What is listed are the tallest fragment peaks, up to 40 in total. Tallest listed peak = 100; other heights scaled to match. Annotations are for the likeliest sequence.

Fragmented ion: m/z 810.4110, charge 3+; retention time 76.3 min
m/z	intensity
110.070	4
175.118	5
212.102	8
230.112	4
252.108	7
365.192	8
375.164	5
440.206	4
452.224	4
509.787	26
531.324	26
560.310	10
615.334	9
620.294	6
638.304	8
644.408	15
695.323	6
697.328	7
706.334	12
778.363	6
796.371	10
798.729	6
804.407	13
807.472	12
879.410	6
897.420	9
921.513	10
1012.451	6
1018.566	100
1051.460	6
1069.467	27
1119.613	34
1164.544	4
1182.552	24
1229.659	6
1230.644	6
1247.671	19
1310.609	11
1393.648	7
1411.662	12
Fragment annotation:
- y1 +R, 175.118
- y5, 531.324
- y6 +I, 644.408
- y7 +Y, 807.472
- y8 +N, 921.513
- y9 +P, 1018.566
- y9++, 509.787
- y10 +T, 1119.613
- y10++, 560.310
- y11 +Q, 1247.671
- b2 +HN, 252.108
- b3 +I, 365.192
- b4 +S, 452.224
- b5 +W, 638.304
- b6 +G, 695.323
- b7 +T, 796.371
- b8 +T, 897.420
- b9 +N(deam), 1012.451
- b10 +G, 1069.467
- b11 +I, 1182.552
- b12 +Q, 1310.609
- b13 +T, 1411.662
- b13++, 706.334
- y11-H2O, 1229.659
- y11-NH3, 1230.644
- y11-H2O++, 615.334
- b5-H2O, 620.294
- b7-H2O, 778.363
- b8-H2O, 879.410
- b8-H2O++, 440.206
- b10-H2O, 1051.460
- b11-H2O, 1164.544
- b13-H2O, 1393.648
- b13-H2O++, 697.328
- prec-H2O+++, 804.407
- internal PN, 212.102
- internal QT, 230.112
- internal PNY, 375.164
- immonium H, 110.070
Assignment: HNISWGTTN(deam)GIQTPNYIGSLVR (near certain)
Formula: C107H165N31O34
Precursor error: -1.0 ppm
Precursor neutral mass: 2428.211 Da
Residues the ladder does not order: H1-N2, G18-V21

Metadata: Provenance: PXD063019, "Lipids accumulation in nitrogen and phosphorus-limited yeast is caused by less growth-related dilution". Species in the dataset: Yarrowia lipolytica and Rhodotorula toruloides. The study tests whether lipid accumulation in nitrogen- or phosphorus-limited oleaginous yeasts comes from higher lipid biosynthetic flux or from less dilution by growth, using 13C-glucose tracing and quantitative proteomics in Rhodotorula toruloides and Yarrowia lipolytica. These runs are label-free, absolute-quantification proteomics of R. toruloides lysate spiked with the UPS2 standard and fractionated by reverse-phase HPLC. Conditions of this sample: strain: IFO0880; material: cells; method: label-free data-dependent acquisition, Orbitrap Fusion Lumos. The proteins had been digested by trypsin. Precursors were fragmented using HCD.